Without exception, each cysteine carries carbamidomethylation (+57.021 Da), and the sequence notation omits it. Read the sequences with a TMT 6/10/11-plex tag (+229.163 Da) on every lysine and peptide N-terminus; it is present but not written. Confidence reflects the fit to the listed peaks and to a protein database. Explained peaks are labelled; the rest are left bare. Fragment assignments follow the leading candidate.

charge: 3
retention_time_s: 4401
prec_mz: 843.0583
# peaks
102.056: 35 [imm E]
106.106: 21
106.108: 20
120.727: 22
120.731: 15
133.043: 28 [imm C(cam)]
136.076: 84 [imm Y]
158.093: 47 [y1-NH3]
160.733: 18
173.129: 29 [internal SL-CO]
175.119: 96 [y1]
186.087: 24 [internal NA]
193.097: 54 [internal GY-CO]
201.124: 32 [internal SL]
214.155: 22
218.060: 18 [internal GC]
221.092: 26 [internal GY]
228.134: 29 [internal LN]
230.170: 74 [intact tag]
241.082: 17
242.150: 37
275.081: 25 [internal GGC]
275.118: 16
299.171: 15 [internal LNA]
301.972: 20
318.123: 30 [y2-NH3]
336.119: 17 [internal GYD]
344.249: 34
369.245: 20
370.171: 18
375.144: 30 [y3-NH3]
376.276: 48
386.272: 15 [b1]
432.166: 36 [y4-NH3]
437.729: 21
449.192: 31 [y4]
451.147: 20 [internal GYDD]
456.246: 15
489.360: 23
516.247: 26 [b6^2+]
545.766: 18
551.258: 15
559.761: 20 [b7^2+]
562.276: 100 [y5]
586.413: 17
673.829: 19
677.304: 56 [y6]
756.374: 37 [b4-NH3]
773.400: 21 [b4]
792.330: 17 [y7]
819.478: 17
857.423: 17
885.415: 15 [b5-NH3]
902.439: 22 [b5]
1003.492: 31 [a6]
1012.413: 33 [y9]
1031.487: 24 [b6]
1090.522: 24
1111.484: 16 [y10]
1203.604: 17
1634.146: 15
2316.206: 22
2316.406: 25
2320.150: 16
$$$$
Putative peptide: REEEEESLNAVGYDDIGGCR (confidence 99%)
Modified residues: only the fixed ones
Explained intensity: 67%
Backbone bonds with an ion: 12 of 19
Measured neutral mass: 2526.153 Da
Order not fixed by the main ion series: L8-A10, G12-Y13, G17-C19

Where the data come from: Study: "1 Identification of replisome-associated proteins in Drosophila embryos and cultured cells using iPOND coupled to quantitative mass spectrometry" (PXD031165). The sample material stems from Drosophila melanogaster. Experimental condition: material: whole embryos; time: 3-5 h after egg laying (post-MZT); extract: iPOND streptavidin pull-down of EdU-labelled nascent chromatin; multiplexed conditions: EdU pulse and thymidine chase replicates. The peptides result from digestion with trypsin. Fragment ions were generated by HCD.